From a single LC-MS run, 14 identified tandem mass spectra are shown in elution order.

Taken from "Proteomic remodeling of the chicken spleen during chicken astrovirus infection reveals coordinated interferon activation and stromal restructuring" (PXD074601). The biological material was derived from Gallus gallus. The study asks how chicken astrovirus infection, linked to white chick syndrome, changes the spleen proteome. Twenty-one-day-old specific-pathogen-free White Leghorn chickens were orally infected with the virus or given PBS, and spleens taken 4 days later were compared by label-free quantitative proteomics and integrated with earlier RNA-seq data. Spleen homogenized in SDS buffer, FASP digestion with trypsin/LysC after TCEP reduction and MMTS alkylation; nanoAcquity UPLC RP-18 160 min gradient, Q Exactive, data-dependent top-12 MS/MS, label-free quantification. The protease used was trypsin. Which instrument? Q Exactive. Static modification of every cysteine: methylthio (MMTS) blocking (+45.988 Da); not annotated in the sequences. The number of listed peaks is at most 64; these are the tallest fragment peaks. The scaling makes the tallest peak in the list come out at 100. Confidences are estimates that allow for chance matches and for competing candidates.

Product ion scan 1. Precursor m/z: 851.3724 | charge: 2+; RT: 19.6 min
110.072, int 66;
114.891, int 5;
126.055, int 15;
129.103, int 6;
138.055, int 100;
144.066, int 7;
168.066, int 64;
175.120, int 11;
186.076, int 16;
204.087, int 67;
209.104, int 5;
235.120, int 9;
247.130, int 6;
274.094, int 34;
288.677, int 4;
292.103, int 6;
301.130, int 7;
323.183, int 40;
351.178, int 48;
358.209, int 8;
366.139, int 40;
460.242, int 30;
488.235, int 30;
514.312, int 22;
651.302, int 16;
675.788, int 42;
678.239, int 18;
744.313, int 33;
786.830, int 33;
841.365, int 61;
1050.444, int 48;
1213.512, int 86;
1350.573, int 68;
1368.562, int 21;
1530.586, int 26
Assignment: AAAHHYGSQCDRPNK selected as M+1 (fairly confident, 90%)
Elemental formula: C69H105N25O22S2 | Residues the ladder does not order: G7-D11, P13-K15
Peaks accounted for:
imm. H	110.07
y1-H2O	129.10
internal-AH	209.10
internal-HY	301.13
a4	323.18
b4	351.18
y3	358.21
a5	460.24
b5	488.24
y4	514.31
b6	651.30
y11 2+	675.79
y12 2+	744.31
y9	1050.44
y10	1213.51
y11	1350.57

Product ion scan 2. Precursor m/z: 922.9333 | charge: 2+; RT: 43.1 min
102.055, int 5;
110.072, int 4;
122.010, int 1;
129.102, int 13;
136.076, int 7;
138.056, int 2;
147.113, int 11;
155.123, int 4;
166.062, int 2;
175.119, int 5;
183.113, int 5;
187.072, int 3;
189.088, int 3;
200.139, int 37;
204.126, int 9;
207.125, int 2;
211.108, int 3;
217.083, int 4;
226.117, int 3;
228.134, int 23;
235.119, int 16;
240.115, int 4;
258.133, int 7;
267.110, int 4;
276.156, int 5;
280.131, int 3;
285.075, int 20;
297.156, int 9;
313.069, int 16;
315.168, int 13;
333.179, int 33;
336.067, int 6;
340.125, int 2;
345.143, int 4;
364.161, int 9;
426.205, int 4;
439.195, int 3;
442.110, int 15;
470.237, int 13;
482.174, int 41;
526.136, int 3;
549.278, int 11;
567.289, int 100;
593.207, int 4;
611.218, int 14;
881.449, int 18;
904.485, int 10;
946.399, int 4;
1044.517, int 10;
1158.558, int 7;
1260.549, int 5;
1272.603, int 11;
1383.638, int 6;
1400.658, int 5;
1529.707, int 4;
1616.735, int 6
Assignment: NLSEQNNYSNIPHEGK selected as M+1 (confident, 98%)
Elemental formula: C77H118N24O29 | Residues the ladder does not order: N1-L2, S9-I11, E14-G15
Peaks accounted for:
imm. E	102.06
imm. H	110.07
y1-H2O	129.10
imm. Y	136.08
y1	147.11
internal-EG	187.07
internal-SE-CO	189.09
a2	200.14
internal-PH-CO	207.13
b2-NH3	211.11
internal-SE	217.08
b2	228.13
internal-PH	235.12
internal-HE	267.11
b3-H2O	297.16
b3	315.17
y3	333.18
internal-SEQ	345.14
internal-PHE	364.16
b4-H2O	426.21
y4	470.24
y5-H2O	549.28
y5	567.29
y8	881.45
b8-NH3	946.40
y9	1044.52
y10	1158.56
b11-NH3	1260.55
y11	1272.60
y12-NH3	1383.64
y12	1400.66
y13	1529.71
y14	1616.74

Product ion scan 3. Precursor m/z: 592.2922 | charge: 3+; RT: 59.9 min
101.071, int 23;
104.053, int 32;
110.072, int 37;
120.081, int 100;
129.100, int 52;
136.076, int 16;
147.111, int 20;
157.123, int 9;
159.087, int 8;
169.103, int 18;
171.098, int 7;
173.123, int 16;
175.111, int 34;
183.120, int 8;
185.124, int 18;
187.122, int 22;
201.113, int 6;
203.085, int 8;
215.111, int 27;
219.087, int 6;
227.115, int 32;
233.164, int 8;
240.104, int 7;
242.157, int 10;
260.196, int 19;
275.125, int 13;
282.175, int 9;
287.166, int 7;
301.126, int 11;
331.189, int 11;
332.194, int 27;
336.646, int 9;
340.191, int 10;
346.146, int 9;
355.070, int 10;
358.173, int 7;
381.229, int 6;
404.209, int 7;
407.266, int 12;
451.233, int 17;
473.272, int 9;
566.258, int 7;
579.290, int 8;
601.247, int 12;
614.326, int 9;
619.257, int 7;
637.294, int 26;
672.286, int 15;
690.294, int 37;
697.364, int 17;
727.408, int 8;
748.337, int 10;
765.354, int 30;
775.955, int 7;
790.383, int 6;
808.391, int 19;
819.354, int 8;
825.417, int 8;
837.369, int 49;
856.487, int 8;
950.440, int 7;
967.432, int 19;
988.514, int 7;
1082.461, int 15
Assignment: HHDAGTAFIQTQQLHA (confident, 99%)
Elemental formula: C77H115N25O24 | Residues the ladder does not order: D3-T6, T11-Q13, H15-A16
Peaks accounted for:
imm. Q	101.07
imm. H	110.07
imm. F	120.08
y2	227.12
b2	275.13
b6-H2O 2+	301.13
internal-AFI	332.19
b7-H2O 2+	336.65
y3	340.19
internal-QTQ	358.17
y7-H2O 2+	404.21
y4-NH3	451.23
y5-NH3	579.29
b6-H2O	601.25
b6	619.26
b7-H2O	672.29
b7	690.29
y6	697.36
y7-NH3	808.39
b8-H2O	819.35
y7	825.42
b8	837.37
b9	950.44

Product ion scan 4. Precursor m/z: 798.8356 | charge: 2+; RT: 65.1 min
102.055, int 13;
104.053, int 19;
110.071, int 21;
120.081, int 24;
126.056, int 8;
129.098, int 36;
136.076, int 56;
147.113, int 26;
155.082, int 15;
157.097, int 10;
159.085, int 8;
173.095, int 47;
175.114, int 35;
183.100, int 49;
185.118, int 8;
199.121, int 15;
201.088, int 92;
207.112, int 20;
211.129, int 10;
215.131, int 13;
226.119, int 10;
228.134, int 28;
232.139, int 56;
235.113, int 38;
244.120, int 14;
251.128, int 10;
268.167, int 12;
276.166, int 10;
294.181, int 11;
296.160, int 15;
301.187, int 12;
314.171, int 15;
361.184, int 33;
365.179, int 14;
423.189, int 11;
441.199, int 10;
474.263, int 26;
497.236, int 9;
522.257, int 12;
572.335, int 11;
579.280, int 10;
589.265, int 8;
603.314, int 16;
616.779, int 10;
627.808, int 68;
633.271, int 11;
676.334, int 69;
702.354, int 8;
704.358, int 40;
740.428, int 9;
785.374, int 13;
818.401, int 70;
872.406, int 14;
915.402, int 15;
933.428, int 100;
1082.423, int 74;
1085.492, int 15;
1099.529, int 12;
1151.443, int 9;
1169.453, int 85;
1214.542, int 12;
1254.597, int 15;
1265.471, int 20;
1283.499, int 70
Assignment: EALNSCN(+0.98)NTEIEGR (fairly confident, 95%)
Elemental formula: C61H101N19O27S2 | Residues the ladder does not order: E1-A2, G13-R14
Peaks accounted for:
a1	102.06
a2	173.10
b2	201.09
internal-LN	228.13
y2	232.14
b3-H2O	296.16
b3	314.17
y3	361.18
y4	474.26
b5-H2O	497.24
y5	603.31
y6	704.36
y7	818.40
y8	933.43
y9	1082.42
y10-H2O	1151.44
y10	1169.45
y11	1283.50

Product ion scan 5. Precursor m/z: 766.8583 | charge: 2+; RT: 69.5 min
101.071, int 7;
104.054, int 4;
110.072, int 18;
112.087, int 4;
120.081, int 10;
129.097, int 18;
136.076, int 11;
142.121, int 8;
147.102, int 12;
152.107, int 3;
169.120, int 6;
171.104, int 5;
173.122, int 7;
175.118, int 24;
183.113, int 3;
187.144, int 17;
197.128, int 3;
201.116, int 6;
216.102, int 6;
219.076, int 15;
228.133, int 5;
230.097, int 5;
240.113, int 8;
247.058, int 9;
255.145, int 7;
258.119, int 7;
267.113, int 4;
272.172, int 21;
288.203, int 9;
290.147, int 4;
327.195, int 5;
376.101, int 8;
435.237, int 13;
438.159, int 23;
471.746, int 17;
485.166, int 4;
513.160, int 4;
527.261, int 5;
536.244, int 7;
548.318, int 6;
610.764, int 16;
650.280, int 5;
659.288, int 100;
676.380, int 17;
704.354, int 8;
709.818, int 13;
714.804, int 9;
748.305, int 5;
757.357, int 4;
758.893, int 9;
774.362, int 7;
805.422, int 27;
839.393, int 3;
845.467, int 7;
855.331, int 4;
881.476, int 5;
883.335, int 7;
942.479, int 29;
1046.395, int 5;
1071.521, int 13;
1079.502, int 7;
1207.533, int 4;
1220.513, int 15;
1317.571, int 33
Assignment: LTPCEHEQLYPR selected as M+1 (confident, 99%)
Elemental formula: C66H102N18O20S2 | Residues the ladder does not order: none
Peaks accounted for:
imm. Q	101.07
imm. H	110.07
imm. R-NH3	112.09
imm. Y	136.08
y1	175.12
a2	187.14
b2-H2O	197.13
internal-PC	247.06
y2-NH3	255.15
y2	272.17
internal-PCE	376.10
y3	435.24
y7 2+	471.75
internal-PCEH	513.16
y8-H2O 2+	527.26
y4	548.32
y9 2+	610.76
y10-H2O 2+	650.28
y10 2+	659.29
y5	676.38
y11 2+	709.82
parent-H2O 2+	757.36
y6	805.42
y7	942.48
y8	1071.52
y9	1220.51
y10	1317.57

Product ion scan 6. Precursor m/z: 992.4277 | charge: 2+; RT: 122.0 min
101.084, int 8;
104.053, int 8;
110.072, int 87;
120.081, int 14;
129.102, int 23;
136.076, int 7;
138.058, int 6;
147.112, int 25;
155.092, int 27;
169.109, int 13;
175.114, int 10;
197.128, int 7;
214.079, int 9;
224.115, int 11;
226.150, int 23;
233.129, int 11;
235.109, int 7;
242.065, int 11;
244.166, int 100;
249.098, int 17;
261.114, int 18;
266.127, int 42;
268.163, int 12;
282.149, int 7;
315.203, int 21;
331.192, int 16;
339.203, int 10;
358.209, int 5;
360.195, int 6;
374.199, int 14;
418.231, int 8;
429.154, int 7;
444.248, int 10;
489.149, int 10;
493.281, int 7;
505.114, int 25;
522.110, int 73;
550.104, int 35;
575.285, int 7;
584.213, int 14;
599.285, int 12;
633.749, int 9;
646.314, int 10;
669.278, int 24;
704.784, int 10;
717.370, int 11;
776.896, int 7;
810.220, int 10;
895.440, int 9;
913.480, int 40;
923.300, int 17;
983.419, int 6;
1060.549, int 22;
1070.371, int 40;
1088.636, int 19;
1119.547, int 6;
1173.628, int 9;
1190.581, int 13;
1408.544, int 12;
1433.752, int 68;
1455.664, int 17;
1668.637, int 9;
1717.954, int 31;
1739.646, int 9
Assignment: CCNHPYLFPVAAMEAPK selected as M+1 (confident, 99%)
Elemental formula: C87H131N21O22S5 | Residues the ladder does not order: C1-H4, P5-Y6
Peaks accounted for:
imm. M	104.05
imm. H	110.07
imm. F	120.08
y1-H2O	129.10
imm. Y	136.08
y1	147.11
internal-PV	197.13
y2	244.17
internal-PVA	268.16
y3	315.20
internal-PVAA	339.20
internal-LFP	358.21
y4	444.25
a4	522.11
b4	550.10
y5	575.29
b9 2+	584.21
internal-PVAAME	599.29
b10 2+	633.75
y6	646.31
b11 2+	669.28
b12 2+	704.78
y7	717.37
y14-H2O 2+	776.90
b6	810.22
y9	913.48
b7	923.30
parent-NH3 2+	983.42
y10	1060.55
b8	1070.37
y11	1173.63
b12	1408.54
y13	1433.75
b14	1668.64

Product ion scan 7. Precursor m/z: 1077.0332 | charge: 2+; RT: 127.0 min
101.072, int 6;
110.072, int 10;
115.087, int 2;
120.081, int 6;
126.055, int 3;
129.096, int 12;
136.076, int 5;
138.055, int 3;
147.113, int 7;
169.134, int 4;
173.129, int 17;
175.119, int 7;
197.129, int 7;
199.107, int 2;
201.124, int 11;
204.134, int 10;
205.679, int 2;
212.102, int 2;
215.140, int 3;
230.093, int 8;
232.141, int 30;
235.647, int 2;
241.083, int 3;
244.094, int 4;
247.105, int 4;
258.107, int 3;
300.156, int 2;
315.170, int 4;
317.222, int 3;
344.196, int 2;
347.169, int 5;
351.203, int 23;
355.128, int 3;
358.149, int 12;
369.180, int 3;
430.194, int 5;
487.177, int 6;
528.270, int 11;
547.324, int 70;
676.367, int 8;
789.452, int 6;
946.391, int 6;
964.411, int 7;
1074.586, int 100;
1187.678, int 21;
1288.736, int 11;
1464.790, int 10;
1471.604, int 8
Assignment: SINDQENYLPSTLEPVFGK selected as M+2 (confident, 99%)
Elemental formula: C96H147N23O33 | Residues the ladder does not order: S1-I2, Q5-E6, N7-Y8, P10-T12, P15-V16
Peaks accounted for:
imm. Q	101.07
imm. F	120.08
imm. Y	136.08
y1	147.11
internal-PV-CO	169.13
a2	173.13
internal-PV	197.13
b2	201.12
y2	204.13
internal-TL	215.14
internal-DQ	244.09
internal-QE	258.11
b3	315.17
internal-PVF	344.20
y3	351.20
b4	430.19
internal-NDQE	487.18
internal-PSTLE	528.27
y5	547.32
y6	676.37
y7	789.45
b8-H2O	946.39
b8	964.41
y10	1074.59
y11	1187.68
y13	1464.79

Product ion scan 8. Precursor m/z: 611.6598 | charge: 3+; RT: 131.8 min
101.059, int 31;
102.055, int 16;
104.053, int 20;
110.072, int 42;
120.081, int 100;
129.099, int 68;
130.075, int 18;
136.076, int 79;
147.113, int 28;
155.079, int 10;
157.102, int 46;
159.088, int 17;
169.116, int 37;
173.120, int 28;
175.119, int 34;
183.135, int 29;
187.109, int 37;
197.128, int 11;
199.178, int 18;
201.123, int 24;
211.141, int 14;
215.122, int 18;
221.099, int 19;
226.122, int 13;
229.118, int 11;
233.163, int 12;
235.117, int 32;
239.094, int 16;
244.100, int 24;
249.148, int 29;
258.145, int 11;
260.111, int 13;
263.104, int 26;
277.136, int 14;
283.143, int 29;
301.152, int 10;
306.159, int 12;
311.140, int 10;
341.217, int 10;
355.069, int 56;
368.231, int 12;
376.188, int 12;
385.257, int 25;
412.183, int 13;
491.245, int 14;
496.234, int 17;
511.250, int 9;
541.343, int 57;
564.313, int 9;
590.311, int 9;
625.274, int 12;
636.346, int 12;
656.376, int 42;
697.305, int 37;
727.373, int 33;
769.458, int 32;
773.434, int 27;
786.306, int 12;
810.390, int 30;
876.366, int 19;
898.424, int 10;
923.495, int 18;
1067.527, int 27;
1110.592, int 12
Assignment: FYEPGAGEVLLDGVPLR selected as M+1 (fairly confident, 90%)
Elemental formula: C85H130N20O25 | Residues the ladder does not order: F1-Y2, E3-L10, G13-V14, P15-L16
Peaks accounted for:
imm. E	102.06
imm. F	120.08
imm. Y	136.08
y1	175.12
a2	283.14
b2	311.14
y3-NH3	368.23
y3	385.26
a3	412.18
internal-PGAGEV	511.25
y5	541.34
y6	656.38
y7	769.46

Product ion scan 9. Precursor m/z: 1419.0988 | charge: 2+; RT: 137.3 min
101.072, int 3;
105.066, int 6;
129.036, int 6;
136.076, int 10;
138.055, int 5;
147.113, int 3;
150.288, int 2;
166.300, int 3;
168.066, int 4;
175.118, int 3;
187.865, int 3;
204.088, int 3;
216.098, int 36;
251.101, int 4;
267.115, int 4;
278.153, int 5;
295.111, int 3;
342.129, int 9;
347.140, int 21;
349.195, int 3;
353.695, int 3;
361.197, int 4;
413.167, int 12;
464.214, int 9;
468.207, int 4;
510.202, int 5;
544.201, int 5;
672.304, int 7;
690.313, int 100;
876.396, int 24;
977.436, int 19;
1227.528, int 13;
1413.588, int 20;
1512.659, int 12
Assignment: SQMYSTDYNSFVADSYTWPEDAMK selected as M+1 (confident, 98%)
Elemental formula: C125H174N28O44S2 | Residues the ladder does not order: S1-Q2, S5-F11, A13-D14, S15-Y16, P19-E20
Peaks accounted for:
imm. Q	101.07
imm. Y	136.08
y1	147.11
b2	216.10
internal-YS	251.10
internal-MY-CO	267.12
y2	278.15
internal-MY	295.11
internal-PED	342.13
b3	347.14
y3	349.20
internal-PEDA	413.17
y4	464.21
b4	510.20
y6-H2O	672.30
y6	690.31
y7	876.40
y8	977.44
y10	1227.53
y12	1413.59
y13	1512.66

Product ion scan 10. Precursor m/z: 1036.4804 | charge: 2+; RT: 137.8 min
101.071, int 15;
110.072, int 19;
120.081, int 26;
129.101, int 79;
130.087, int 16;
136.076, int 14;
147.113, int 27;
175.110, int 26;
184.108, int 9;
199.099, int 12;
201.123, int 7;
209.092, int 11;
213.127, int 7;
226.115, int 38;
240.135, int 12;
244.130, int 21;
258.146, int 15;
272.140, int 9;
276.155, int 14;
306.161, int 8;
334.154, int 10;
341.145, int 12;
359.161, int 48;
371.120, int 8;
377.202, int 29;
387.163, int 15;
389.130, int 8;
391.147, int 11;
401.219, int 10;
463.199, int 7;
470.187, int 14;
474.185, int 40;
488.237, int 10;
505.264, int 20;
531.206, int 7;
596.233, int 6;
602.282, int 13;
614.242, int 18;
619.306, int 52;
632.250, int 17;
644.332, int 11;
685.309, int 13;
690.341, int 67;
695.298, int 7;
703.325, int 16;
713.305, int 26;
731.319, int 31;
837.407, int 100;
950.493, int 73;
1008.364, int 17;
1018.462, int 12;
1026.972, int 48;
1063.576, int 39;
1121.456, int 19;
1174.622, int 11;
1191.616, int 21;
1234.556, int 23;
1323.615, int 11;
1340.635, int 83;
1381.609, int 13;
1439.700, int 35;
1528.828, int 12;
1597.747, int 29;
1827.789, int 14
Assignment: DKDDGTVCQLLFANQTEK selected as M+1 (confident, 99%)
Elemental formula: C86H139N23O32S2 | Residues the ladder does not order: D1-K2
Peaks accounted for:
imm. Q	101.07
imm. F	120.08
y1-H2O	129.10
y1-NH3	130.09
y1	147.11
internal-TV	201.12
b2-H2O	226.12
b2	244.13
y2-H2O	258.15
y2	276.16
b3-H2O	341.15
b3	359.16
y3	377.20
internal-DDGT	389.13
internal-CQL	391.15
b4	474.19
y4-NH3	488.24
y4	505.26
b5	531.21
y5-NH3	602.28
b6-H2O	614.24
y5	619.31
b6	632.25
y6	690.34
a7	703.33
b7-H2O	713.31
b7	731.32
y7	837.41
y8	950.49
b9	1008.36
parent-H2O 2+	1026.97
y9	1063.58
b10	1121.46
y10-NH3	1174.62
y10	1191.62
b11	1234.56
y11-NH3	1323.62
y11	1340.64
b12	1381.61
y12	1439.70
y14	1597.75

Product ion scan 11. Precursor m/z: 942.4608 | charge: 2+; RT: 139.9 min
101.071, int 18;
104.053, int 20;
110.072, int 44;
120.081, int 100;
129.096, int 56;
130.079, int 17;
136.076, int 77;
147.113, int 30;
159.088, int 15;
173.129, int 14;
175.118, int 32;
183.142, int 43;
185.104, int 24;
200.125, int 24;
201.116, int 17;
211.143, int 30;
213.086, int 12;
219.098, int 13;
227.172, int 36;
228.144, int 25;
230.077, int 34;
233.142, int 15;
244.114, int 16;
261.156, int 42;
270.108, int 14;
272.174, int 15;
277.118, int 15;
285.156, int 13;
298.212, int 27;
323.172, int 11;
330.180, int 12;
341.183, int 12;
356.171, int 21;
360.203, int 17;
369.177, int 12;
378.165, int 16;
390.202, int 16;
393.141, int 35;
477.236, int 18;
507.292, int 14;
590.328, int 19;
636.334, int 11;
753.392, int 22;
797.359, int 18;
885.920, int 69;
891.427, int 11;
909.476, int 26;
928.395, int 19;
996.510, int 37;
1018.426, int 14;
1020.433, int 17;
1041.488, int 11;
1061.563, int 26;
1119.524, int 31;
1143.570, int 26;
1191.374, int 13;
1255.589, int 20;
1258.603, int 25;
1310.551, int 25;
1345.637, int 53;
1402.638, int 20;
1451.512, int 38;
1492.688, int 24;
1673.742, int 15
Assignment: LPN(+0.98)GVFTQDFQEFVNK (fairly confident, 95%)
Elemental formula: C87H126N20O27 | Residues the ladder does not order: N3-F6, T7-Q11, F13-V14
Peaks accounted for:
imm. Q	101.07
imm. F	120.08
y1	147.11
b2	211.14
y2	261.16
internal-PN(+0.98)G	270.11
internal-PN(+0.98)GV	369.18
y4	507.29
y5	636.33
y15 2+	885.92
y10	1255.59

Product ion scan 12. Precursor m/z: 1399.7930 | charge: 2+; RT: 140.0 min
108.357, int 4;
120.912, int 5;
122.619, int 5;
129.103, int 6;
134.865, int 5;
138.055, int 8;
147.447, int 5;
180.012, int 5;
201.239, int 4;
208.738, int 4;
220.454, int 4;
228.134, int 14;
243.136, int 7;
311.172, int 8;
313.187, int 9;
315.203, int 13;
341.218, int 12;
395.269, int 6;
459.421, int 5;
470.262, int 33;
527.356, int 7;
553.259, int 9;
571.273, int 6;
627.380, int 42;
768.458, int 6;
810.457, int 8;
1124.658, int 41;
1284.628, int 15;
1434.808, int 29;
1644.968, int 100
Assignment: NLLEISGPETVPLPNVPSISIPSKPAK selected as M+1 (fairly confident, 90%)
Elemental formula: C127H213N31O39 | Residues the ladder does not order: N1-L2, I5-V11, P12-V16, P17-I21, P22-K24, P25-K27
Peaks accounted for:
y1-H2O	129.10
b2	228.13
internal-LE	243.14
internal-PNV	311.17
internal-PSK	313.19
y3	315.20
b3	341.22
b4	470.26
y6	627.38
y11	1124.66
y16	1644.97

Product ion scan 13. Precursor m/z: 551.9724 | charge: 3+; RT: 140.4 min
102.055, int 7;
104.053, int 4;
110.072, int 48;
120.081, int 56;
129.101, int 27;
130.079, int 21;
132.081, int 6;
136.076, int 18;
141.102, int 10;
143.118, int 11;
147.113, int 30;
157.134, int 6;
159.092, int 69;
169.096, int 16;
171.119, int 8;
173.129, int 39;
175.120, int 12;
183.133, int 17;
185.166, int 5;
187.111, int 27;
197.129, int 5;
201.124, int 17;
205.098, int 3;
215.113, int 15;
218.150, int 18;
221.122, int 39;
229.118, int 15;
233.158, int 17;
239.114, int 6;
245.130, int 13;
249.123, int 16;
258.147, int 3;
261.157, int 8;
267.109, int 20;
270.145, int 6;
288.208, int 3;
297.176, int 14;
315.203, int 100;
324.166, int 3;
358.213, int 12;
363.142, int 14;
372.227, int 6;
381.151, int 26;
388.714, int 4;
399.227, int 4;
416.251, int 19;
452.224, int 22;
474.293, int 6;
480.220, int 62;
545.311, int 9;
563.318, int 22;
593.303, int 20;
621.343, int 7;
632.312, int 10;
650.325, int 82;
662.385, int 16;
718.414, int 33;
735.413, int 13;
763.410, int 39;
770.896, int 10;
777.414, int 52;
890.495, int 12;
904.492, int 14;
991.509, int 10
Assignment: HENVIGLLDVFTPAK selected as M+1 (confident, 99%)
Elemental formula: C76H121N19O22 | Residues the ladder does not order: H1-E2
Peaks accounted for:
imm. E	102.06
imm. H	110.07
imm. F	120.08
y1-H2O	129.10
internal-PA-CO	141.10
y1	147.11
internal-PA	169.10
y2-NH3	201.12
y2	218.15
internal-LD	229.12
a2	239.11
internal-FT	249.12
b2	267.11
internal-TPA	270.15
y3	315.20
b3-H2O	363.14
b3	381.15
y4-NH3	399.23
y4	416.25
a4	452.22
b4	480.22
y5-H2O	545.31
y5	563.32
b5	593.30
b6-H2O	632.31
b6	650.33
y6	662.39
a7	735.41
b7	763.41
y7	777.41
y8	890.50
b9	991.51

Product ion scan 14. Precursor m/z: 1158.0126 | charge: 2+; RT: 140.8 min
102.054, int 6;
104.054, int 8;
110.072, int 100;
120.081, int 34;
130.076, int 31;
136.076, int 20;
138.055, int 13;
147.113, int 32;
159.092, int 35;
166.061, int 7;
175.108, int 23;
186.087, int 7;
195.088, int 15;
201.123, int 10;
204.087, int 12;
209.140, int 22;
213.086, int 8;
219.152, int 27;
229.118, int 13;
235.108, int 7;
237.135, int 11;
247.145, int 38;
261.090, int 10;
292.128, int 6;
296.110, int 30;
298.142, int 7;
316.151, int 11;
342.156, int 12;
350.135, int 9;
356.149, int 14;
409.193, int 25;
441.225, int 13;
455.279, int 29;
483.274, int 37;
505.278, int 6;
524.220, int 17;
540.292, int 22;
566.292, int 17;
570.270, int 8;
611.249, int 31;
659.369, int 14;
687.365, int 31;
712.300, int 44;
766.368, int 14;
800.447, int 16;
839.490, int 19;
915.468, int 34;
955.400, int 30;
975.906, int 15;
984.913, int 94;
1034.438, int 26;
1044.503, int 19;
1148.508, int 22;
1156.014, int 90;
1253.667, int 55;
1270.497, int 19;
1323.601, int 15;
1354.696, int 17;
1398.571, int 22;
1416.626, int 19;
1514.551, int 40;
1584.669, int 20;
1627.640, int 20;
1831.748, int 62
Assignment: FVVHGFIDEGEEGWTSDLCK selected as M+1 (confident, 99%)
Elemental formula: C103H148N24O33S2 | Residues the ladder does not order: F1-V2, G10-E12
Peaks accounted for:
imm. E	102.05
imm. H	110.07
imm. F	120.08
y1	147.11
imm. W	159.09
internal-HG	195.09
internal-ID-CO	201.12
internal-VH-CO	209.14
a2	219.15
internal-ID	229.12
internal-VH	237.14
b2	247.15
y2	296.11
internal-SDL	316.15
internal-HGF	342.16
y3	409.19
internal-VHGF	441.23
a4	455.28
b4	483.27
y4	524.22
b5	540.29
y5	611.25
a6	659.37
b6	687.37
y6	712.30
b7	800.45
b8	915.47
y8	955.40
y17-H2O 2+	975.91
y17 2+	984.91
y18 2+	1034.44
b9	1044.50
parent-H2O 2+	1148.51
y11	1270.50
b13	1416.63
y13	1514.55
y14	1627.64
y16	1831.75